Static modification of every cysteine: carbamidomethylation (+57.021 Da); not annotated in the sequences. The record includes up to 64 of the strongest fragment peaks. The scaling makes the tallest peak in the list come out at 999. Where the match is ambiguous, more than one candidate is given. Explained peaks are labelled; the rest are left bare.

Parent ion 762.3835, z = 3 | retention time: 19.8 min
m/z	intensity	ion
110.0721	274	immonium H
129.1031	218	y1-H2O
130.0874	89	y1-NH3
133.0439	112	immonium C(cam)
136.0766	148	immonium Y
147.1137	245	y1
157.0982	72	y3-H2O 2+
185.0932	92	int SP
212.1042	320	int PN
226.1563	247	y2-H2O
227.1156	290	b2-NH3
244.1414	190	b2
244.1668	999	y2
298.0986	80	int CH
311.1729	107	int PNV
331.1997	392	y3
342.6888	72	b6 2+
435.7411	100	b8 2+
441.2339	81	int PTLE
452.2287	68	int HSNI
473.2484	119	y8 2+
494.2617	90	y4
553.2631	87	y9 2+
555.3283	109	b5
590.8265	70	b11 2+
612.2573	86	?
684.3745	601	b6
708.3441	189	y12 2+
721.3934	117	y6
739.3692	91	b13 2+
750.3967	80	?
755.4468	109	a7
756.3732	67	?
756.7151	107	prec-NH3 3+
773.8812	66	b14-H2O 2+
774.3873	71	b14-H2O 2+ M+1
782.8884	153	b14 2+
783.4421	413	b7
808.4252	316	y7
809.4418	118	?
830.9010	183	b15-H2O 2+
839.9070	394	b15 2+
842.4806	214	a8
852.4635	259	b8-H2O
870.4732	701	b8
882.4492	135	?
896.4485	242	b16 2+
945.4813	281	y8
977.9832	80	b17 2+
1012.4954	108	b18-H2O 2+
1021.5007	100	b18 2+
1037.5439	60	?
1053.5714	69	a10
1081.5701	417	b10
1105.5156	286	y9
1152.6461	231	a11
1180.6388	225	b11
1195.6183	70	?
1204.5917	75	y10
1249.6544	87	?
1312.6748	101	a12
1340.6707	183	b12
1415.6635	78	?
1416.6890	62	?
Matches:
1. SRPTLEVSPNVCHSNIYSPK - 0.99
Modifications: only the fixed ones | Chemical formula: C98H157N29O32S | Monoisotopic mass: 2284.1270 Da | Mass error: +0.7 ppm | Bond coverage: 15 of 19 | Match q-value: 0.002 | Source protein: B-cell lymphoma 6 protein (BCL6, P41182) | Precursor neutral mass: 2284.129 Da | Cleavage: one end was not made by the enzyme | Stretches of unproven order: S1-R2, P3-L5, P9-N10

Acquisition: Organism(s): Homo sapiens. The sample: material: BCL6 immunocomplex gel band; extract: BCL6 immunoprecipitation, in-gel trypsin digest; treatment: bait: BCL6. Digested with trypsin. Setup: Orbitrap Fusion Lumos, HCD.